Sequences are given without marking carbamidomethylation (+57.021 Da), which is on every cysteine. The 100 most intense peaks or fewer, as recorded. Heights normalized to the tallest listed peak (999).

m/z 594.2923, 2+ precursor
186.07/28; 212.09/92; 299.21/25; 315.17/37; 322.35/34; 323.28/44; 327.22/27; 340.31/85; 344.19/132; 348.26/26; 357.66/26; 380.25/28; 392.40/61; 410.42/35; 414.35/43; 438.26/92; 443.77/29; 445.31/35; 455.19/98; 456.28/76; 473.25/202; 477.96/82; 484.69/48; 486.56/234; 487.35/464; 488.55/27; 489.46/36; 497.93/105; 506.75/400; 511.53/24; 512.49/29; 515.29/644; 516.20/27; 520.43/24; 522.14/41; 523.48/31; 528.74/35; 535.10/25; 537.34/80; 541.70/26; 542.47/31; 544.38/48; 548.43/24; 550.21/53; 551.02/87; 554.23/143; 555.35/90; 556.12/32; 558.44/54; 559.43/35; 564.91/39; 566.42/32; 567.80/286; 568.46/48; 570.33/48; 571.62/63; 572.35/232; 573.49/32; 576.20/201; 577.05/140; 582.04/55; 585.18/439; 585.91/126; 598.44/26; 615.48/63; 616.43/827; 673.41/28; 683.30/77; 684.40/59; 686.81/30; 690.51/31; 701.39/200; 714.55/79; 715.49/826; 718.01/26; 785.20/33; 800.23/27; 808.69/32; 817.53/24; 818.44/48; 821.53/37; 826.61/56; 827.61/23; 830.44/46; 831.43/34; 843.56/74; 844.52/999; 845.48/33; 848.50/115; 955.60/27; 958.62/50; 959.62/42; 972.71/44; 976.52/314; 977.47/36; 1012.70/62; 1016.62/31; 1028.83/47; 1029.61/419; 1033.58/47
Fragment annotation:
mz,ion
212.09,y2
340.31,y3
487.35,y4
616.43,y5
715.49,y6
844.52,y7
1029.61,y9
515.29,y9^2
551.02,y10^2
344.19,b4
473.25,b5
572.35,b6
701.39,b7
848.50,b8
976.52,b9
1033.58,b10
323.28,y3-17
598.44,y5-18
477.96,y8-18^2
327.22,b4-17
455.19,b5-18
683.30,b7-18
830.44,b8-18
585.18,precursor-18^2
573.49,b6 isotope
845.48,y7 isotope
977.47,b9 isotope
Possible identities:
1. SAGQEVEFQGK[Label:13C(6)15N(2)], 0.99
PTMs: a heavy SILAC label on K11
Chemical formula: C44[13C]6H78N12[15N]2O19
Monoisotopic mass: 1186.5710 Da
Intensity explained: 61%
Bond coverage: 9 of 10
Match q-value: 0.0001
Protein match: Aspartate-semialdehyde dehydrogenase (asd, A0A0H3KGC8)
Position in protein: 39-49
Taxon: Staphylococcus aureus

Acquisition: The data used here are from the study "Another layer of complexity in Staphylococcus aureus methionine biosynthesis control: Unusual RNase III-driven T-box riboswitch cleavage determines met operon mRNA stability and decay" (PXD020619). The analysed material came from Staphylococcus aureus subsp. aureus str. Newman. The protein sample was treated with trypsin for digestion. Which fragmentation method? CID. MS2 resolution: low (0.5 m/z tolerance).